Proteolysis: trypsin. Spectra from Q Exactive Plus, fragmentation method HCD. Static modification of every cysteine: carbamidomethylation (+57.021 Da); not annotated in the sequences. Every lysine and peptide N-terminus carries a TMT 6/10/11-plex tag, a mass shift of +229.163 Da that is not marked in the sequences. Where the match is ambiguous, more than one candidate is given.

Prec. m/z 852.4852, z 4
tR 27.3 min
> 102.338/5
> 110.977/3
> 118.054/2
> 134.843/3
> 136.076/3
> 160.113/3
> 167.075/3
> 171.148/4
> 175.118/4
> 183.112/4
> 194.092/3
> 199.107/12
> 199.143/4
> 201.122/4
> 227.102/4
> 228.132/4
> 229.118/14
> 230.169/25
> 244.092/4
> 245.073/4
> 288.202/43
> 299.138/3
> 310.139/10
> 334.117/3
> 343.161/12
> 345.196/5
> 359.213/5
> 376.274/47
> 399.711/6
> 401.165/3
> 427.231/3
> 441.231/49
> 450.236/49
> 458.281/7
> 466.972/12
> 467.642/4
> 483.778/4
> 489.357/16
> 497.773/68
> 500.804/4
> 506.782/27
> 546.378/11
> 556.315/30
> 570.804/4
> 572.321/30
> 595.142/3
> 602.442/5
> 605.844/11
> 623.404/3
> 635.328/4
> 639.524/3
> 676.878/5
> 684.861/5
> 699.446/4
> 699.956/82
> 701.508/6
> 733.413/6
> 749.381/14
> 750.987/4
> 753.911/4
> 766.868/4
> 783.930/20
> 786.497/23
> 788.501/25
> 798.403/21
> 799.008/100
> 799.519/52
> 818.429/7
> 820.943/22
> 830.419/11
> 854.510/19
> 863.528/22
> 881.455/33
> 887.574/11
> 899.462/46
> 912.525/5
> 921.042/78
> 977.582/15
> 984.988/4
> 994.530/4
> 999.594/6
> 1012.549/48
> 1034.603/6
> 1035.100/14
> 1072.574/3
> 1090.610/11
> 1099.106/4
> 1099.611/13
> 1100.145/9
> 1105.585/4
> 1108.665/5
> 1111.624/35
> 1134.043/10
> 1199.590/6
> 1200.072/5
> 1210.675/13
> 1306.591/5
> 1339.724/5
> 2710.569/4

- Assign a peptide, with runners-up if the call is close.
  - EVGGPETLVVENIDEPTPGKGEVLIK, probability 0.99

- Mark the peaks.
  171.15 int(VV-CO), 199.11 int(PT), 199.14 int(VV), 201.12 int(VE-CO), 227.10 int(PE), 228.13 int(NI), 229.12 int(VE), 230.17 tag ion, 244.09 int(EN), 343.16 int(VEN), 359.21 b1, 376.27 y1, 441.23 int(PETL), 458.28 b2, 466.97 y9+++, 489.36 y2, 572.32 b4, 602.44 y3, 699.96 y9++, 701.51 y4, 799.01 y11++, 863.53 y12++, 881.46 b7-H2O, 887.57 y6, 899.46 b7, 912.53 y13-NH3++, 921.04 y13++, 977.58 y14++, 994.53 b8-H2O, 1012.55 b8, 1034.60 y15++, 1035.10 y15++ iso1, 1090.61 y16-NH3++, 1111.62 b9, 1210.68 b10, 1339.72 b11

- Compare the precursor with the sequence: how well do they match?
  Against the calculated m/z of 852.4877, the error is -2.9 ppm.